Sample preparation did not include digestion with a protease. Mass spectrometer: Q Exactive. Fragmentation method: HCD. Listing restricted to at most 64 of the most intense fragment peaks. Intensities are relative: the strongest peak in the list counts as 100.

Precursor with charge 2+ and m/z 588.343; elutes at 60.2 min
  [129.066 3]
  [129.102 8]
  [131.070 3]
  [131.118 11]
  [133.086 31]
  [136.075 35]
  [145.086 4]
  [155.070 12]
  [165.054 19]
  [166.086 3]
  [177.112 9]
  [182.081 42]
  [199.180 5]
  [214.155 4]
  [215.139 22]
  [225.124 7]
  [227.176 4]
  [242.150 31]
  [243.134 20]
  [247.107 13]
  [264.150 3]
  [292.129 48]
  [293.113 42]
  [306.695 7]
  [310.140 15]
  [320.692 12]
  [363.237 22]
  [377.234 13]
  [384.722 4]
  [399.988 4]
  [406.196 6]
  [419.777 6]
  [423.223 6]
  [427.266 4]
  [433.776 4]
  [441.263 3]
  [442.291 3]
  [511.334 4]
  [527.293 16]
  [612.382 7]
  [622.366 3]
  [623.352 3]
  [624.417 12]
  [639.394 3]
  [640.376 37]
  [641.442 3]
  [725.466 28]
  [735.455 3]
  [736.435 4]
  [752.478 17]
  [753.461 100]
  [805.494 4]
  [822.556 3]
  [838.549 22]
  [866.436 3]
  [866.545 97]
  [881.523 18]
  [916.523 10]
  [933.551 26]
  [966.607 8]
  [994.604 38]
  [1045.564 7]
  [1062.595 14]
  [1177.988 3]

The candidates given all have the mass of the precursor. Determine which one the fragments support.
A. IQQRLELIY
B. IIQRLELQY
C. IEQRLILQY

C
b and y ions that find a matching peak: 8 for A, 12 for B and 16 for C.

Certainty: secure, 99%
Ions assigned:
182.081: y1+
310.140: y2+
423.223: y3+
805.494: y6+
933.551: y7+
1062.595: y8+
243.134: b2+
527.293: b4+
264.150: b4++
640.376: b5+
320.692: b5++
753.461: b6+
377.234: b6++
866.545: b7+
433.776: b7++
994.604: b8+
292.129: y2-H2O+
293.113: y2-NH3+
406.196: y3-NH3+
916.523: y7-NH3+
1045.564: y8-NH3+
225.124: b2-H2O+
622.366: b5-H2O+
623.352: b5-NH3+
735.455: b6-H2O+
736.435: b6-NH3+
215.139: a2+
612.382: a5+
725.466: a6+
838.549: a7+
966.607: a8+
199.180: internal LI-CO
214.155: internal LQ-CO
227.176: internal LI
242.150: internal LQ
511.334: internal QRLI
136.075: imm(Y)